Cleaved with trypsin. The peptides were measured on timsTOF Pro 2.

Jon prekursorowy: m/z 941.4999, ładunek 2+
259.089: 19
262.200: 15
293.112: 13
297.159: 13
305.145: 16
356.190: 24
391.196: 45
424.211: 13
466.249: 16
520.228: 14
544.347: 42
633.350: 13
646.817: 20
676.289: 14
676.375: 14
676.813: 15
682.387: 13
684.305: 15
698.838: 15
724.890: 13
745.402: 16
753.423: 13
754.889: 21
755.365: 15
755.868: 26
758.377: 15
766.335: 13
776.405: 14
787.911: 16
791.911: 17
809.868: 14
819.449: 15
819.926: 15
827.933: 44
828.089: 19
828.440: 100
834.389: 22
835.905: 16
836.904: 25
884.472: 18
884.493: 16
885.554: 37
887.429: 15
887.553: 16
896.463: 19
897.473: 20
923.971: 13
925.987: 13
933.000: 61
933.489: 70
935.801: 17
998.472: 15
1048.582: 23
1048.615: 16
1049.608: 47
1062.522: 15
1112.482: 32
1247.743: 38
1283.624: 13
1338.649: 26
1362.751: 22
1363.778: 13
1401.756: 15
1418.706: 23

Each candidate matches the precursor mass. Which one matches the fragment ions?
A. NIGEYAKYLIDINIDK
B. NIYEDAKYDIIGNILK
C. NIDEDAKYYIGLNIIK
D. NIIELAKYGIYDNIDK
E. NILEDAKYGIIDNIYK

B: NIYEDAKYDIIGNILK.

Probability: 99%
What each peak is: {"391.196": "b3+", "520.228": "b4+", "544.347": "y5+", "755.365": "b13++", "755.868": "b13++ isotope", "827.933": "y14++", "834.389": "b7+", "884.472": "y15++", "885.554": "y8+", "933.000": "precursor-NH3++", "1048.615": "y9+", "1112.482": "b9+", "1247.743": "y11+", "1338.649": "b11+", "1362.751": "y12+"}